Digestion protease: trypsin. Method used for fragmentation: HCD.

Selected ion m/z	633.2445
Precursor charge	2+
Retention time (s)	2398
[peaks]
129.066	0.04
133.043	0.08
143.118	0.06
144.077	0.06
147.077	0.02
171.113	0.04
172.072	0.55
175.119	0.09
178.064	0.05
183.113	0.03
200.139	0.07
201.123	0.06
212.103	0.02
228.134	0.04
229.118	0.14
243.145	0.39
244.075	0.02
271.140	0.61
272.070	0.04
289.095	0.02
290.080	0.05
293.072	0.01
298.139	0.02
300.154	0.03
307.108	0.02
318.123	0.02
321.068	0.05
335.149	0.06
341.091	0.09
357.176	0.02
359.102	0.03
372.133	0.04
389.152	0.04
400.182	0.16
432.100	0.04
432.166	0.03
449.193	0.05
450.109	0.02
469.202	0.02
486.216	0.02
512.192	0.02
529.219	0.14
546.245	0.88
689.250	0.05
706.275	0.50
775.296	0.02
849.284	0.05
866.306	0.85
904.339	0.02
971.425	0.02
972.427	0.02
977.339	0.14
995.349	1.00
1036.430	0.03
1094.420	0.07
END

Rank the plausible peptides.
[+43.0058]-GAVEC[+57.0215]C[+57.0215]PNC[+57.0215]R (prob. 99%)

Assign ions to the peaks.
- Imm-C(cam), 133.043
- internal AV-CO, 143.118
- a2, 144.077
- internal AV, 171.113
- b2, 172.072
- y1, 175.119
- internal VE-CO, 201.123
- internal PN, 212.103
- internal VE, 229.118
- a3, 243.145
- b3, 271.140
- internal EC[+57.0215]-H2O, 272.070
- internal EC[+57.0215], 290.080
- internal C[+57.0215]C[+57.0215]-CO, 293.072
- internal AVE, 300.154
- y2-NH3, 318.123
- internal C[+57.0215]C[+57.0215], 321.068
- y2, 335.149
- internal C[+57.0215]PN, 372.133
- internal VEC[+57.0215], 389.152
- b4, 400.182
- internal EC[+57.0215]C[+57.0215]-H2O, 432.100
- y3-NH3, 432.166
- y3, 449.193
- internal EC[+57.0215]C[+57.0215], 450.109
- y4-NH3, 529.219
- y4, 546.245
- y5-NH3, 689.250
- y5, 706.275
- y6-NH3, 849.284
- y6, 866.306
- y7-H2O, 977.339
- y7, 995.349
- y8, 1094.420

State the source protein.
DnaJ homolog subfamily A member 1 (DNAJA1, P31689), residues 145 to 154.

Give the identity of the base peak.
The signal at m/z 995.349 corresponds to y7, namely the last 7 residues (ECCPNCR), charge 1+.

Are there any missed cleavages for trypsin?
Zero missed sites.

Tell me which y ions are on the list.
y1, y2, y3, y4, y5, y6, y7 and y8.